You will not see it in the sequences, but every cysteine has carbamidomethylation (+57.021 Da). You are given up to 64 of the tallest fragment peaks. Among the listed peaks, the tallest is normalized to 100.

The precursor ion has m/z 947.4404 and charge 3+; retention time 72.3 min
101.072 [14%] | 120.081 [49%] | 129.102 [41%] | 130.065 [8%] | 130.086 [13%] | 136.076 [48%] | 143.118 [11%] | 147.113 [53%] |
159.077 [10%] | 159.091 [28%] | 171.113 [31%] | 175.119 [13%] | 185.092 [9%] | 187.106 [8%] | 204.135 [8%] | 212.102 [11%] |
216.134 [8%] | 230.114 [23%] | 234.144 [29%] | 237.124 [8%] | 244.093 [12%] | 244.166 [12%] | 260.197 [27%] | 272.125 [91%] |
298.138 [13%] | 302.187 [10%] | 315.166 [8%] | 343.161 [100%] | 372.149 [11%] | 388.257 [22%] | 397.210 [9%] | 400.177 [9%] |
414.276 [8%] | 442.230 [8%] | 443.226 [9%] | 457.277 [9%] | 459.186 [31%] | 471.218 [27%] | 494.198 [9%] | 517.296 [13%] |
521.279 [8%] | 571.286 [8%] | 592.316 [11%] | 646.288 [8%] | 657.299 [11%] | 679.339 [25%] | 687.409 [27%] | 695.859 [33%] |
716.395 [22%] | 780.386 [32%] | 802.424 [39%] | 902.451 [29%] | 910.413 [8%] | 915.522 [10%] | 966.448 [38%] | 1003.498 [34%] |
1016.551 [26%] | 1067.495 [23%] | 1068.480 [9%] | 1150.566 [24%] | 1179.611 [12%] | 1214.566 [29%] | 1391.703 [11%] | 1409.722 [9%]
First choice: GDVAVGAQDVWTQGNGAFTGETSANM(+15.99)LK
Estimated confidence: 0.90
Modified residues: oxidation on M26
Molecular formula: C120H186N34O44S
Error: -3.1 ppm
Explained intensity: 54%
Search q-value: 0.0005
Protein: Triosephosphate isomerase/glyceraldehyde-3-phosphate dehydrogenase (TPI-GapC3, Q9LE93)
Species: Phaeodactylum tricornutum
Neutral mass: 2839.299 Da
Residues whose order the peaks leave open: G1-V3, G6-A17, G20-E21, N25-M26
Fragment matches:
101.072 [14%] <Imm-Q> | 120.081 [49%] <Imm-F> | 129.102 [41%] <y1-H2O> | 130.065 [8%] <none> | 130.086 [13%] <y1-NH3> | 136.076 [48%] <none> | 143.118 [11%] <none> | 147.113 [53%] <y1> |
159.077 [10%] <none> | 159.091 [28%] <Imm-W> | 171.113 [31%] <none> | 175.119 [13%] <none> | 185.092 [9%] <none> | 187.106 [8%] <none> | 204.135 [8%] <none> | 212.102 [11%] <none> |
216.134 [8%] <none> | 230.114 [23%] <none> | 234.144 [29%] <none> | 237.124 [8%] <none> | 244.093 [12%] <none> | 244.166 [12%] <none> | 260.197 [27%] <y2> | 272.125 [91%] <b3> |
298.138 [13%] <none> | 302.187 [10%] <none> | 315.166 [8%] <a4> | 343.161 [100%] <b4> | 372.149 [11%] <int(GAQD)> | 388.257 [22%] <none> | 397.210 [9%] <none> | 400.177 [9%] <none> |
414.276 [8%] <none> | 442.230 [8%] <b5> | 443.226 [9%] <none> | 457.277 [9%] <y4-CH4SO> | 459.186 [31%] <none> | 471.218 [27%] <none> | 494.198 [9%] <none> | 517.296 [13%] <none> |
521.279 [8%] <y4> | 571.286 [8%] <none> | 592.316 [11%] <y5> | 646.288 [8%] <none> | 657.299 [11%] <none> | 679.339 [25%] <y6> | 687.409 [27%] <none> | 695.859 [33%] <none> |
716.395 [22%] <y7-CH4SO> | 780.386 [32%] <y7> | 802.424 [39%] <none> | 902.451 [29%] <y9-CH4SO> | 910.413 [8%] <none> | 915.522 [10%] <none> | 966.448 [38%] <y9> | 1003.498 [34%] <y10-CH4SO> |
1016.551 [26%] <none> | 1067.495 [23%] <y10> | 1068.480 [9%] <none> | 1150.566 [24%] <y11-CH4SO> | 1179.611 [12%] <none> | 1214.566 [29%] <y11> | 1391.703 [11%] <none> | 1409.722 [9%] <none>

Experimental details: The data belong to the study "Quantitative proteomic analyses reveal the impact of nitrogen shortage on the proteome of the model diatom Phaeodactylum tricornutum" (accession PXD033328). This sample is of Phaeodactylum tricornutum origin. Sample details: strain: Pt1 CCMP2561; material: cells; time: 7 days. Digest: trypsin. Fragmentation: HCD; instrument: Q Exactive HF.